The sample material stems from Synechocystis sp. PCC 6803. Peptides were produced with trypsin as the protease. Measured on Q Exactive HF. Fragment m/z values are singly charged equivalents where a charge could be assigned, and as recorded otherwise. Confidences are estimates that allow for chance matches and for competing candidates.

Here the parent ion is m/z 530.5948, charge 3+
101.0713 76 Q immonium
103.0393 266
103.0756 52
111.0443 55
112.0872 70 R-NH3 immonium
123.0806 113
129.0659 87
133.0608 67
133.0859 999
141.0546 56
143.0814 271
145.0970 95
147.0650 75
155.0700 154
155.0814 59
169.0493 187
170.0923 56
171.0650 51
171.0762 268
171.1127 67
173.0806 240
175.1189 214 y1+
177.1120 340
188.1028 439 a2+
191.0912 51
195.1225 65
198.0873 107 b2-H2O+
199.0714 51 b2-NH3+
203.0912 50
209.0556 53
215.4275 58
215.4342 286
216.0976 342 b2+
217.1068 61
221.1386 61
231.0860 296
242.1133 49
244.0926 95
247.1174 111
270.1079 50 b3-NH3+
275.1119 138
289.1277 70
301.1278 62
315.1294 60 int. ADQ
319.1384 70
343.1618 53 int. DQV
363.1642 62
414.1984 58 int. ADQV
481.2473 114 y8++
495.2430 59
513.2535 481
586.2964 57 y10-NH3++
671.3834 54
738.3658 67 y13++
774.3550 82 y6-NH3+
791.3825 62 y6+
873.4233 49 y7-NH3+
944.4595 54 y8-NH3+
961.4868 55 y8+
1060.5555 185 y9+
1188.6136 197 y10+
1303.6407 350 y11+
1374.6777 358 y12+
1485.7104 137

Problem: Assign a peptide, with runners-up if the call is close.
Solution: {"NTADQVAVEAMRER": "99%"}